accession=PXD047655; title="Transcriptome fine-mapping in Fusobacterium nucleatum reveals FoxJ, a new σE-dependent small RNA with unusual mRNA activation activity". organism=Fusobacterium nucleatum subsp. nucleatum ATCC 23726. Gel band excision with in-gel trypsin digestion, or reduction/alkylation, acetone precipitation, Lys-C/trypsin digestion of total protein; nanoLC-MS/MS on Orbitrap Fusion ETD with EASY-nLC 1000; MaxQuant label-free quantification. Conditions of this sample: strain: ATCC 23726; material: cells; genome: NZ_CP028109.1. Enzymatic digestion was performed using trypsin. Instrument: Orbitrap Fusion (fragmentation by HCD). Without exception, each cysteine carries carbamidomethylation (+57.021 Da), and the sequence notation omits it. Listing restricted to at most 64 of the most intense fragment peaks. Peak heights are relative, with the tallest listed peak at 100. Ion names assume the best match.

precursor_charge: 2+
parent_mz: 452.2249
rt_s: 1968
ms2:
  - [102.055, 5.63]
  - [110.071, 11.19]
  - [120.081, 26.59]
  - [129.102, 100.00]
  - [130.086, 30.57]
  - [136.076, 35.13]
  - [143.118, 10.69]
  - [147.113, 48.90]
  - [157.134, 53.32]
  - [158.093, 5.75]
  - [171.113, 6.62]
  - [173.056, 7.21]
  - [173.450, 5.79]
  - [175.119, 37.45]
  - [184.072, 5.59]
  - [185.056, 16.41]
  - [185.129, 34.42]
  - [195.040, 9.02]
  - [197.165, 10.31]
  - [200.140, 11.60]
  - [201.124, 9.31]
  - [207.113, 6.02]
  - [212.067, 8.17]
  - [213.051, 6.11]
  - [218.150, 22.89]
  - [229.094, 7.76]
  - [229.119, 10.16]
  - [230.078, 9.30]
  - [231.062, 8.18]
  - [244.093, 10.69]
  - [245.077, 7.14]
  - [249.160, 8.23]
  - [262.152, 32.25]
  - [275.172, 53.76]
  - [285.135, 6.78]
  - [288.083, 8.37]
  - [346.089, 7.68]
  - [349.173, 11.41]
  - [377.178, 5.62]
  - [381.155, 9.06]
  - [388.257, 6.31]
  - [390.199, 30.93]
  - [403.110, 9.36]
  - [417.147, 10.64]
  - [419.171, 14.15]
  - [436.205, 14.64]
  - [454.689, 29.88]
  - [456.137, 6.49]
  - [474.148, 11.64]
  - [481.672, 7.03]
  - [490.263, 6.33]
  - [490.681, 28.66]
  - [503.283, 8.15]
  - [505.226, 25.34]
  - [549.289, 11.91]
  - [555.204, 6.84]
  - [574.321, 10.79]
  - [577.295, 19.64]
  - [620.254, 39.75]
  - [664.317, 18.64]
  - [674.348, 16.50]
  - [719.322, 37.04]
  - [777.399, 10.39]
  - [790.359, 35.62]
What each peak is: {"y1-H2O": 129.10, "y1-NH3": 130.09, "y1": 147.11, "a2": 157.13, "b2": 185.13, "y2-H2O": 200.14, "y2-NH3": 201.12, "y2": 218.15, "internal DGA": 244.09, "y3": 275.17, "internal DDG": 288.08, "internal DDD": 346.09, "y4": 390.20, "internal DDDG": 403.11, "y5": 505.23, "y6": 620.25, "y7": 719.32, "y8": 790.36}
Peptide matches:
1. IAVDDDGAK (0.50)
2. LAVDDDGAK (0.50)
Precursor neutral mass: 902.435 Da